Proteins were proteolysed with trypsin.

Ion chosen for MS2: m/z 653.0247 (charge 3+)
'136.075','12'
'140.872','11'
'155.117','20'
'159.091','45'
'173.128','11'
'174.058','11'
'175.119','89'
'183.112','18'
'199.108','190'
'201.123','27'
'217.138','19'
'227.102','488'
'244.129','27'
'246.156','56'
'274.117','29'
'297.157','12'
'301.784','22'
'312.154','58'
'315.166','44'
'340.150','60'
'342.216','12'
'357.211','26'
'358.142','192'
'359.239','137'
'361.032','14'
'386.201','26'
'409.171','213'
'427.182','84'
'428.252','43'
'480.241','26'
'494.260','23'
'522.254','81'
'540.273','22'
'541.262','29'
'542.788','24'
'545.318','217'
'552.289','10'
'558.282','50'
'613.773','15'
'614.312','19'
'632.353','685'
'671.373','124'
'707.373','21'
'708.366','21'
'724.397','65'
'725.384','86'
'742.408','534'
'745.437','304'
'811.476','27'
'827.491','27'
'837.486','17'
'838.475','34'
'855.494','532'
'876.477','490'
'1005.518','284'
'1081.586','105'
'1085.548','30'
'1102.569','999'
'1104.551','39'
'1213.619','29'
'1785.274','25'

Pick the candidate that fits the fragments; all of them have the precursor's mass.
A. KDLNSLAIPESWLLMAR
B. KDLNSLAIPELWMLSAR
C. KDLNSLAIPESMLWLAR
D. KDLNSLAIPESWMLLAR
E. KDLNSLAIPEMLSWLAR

Select E (KDLNSLAIPEMLSWLAR). b and y ions matched: 13 for A, 13 for B, 15 for C, 14 for D and 17 for E.

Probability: 0.99
Fragment ions:
imm W	159.091
internal SL-CO	173.128
y1+	175.119
internal SL-H2O	183.112
internal SL	201.123
b2-NH3+	227.102
b2+	244.129
y2+	246.156
internal SW	274.117
internal LNS-H2O	297.157
internal LNS	315.166
y3-NH3+	342.216
b3+	357.211
internal PEM	358.142
y3+	359.239
internal NSLA	386.201
b8++	428.252
y8-H2O++	494.260
b5-H2O+	540.273
b5-NH3+	541.262
y9-H2O++	542.788
y4+	545.318
b5+	558.282
y5+	632.353
b6+	671.373
b7-H2O+	724.397
b7-NH3+	725.384
b7+	742.408
y6+	745.437
b8-H2O+	837.486
b8-NH3+	838.475
b8+	855.494
y7+	876.477
y8+	1005.518
b10+	1081.586
y9-NH3+	1085.548
y9+	1102.569